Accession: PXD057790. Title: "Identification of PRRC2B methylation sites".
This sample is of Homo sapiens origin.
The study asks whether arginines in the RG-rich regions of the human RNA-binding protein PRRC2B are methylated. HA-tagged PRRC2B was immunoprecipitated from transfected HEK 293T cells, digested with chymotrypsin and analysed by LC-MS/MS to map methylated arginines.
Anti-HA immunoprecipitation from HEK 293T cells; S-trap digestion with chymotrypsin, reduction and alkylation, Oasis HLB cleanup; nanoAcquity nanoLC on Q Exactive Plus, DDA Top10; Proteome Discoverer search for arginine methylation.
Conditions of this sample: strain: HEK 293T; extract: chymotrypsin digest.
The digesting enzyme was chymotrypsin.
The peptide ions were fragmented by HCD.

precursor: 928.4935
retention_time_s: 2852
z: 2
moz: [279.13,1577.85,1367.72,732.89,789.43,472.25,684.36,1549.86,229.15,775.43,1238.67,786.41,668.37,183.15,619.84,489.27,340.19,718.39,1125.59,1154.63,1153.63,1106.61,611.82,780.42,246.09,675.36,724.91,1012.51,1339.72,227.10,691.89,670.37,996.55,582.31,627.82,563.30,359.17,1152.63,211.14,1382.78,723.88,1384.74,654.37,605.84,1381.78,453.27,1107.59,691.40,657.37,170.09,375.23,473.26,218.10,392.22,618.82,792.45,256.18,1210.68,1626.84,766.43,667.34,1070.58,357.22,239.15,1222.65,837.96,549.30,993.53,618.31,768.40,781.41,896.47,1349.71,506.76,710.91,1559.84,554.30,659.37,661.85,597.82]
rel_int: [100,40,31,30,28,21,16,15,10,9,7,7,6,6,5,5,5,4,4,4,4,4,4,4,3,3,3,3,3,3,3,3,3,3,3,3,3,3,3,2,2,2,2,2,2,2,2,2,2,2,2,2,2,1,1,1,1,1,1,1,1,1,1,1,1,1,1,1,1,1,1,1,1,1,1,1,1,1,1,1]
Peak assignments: 279.13 y2 +PY; 392.22 y3 +I; 489.27 y4 +P; 618.31 y5 +E; 1070.58 y9; 1384.74 y12 +GKE; 256.18 b2 +VR; 357.22 b3 +T; 472.25 b4 +N[+0.9840]; 657.37 b6 +GK; 786.41 b7 +E; 1012.51 b9 +PE; 506.76 b9 2+; 1125.59 b10 +L; 563.30 b10 2+; 1238.67 b11 +L; 619.84 b11 2+; 1367.72 b12 +E; 684.36 b12 2+; 732.89 b13 2+ +P; 1577.85 b14 +I; 789.43 b14 2+; 837.96 b15 2+ +P; 239.15 b2-NH3; 768.40 b7-H2O; 1349.71 b12-H2O; 675.36 b12-H2O 2+; 723.88 b13-H2O 2+; 1559.84 b14-H2O; 780.42 b14-H2O 2+; 1210.68 a11; 1339.72 a12; 1549.86 a14; 183.15 internal-PI-CO; 211.14 internal-PI; 227.10 internal-EP; 340.19 internal-PEL; 453.27 internal-PELL; 582.31 internal-PELLE
Sequences that fit:
- VRTN[+0.9840]GKEPELLEPIPY (very strong, 99%)
Mods: deamidation on N4 | Monoisotopic mass: 1854.9727 Da | Error: -0.2 ppm | Intensity explained: 78% | Cleavages seen: 12 of 15 | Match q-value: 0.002 | Measured neutral mass: 1854.972 Da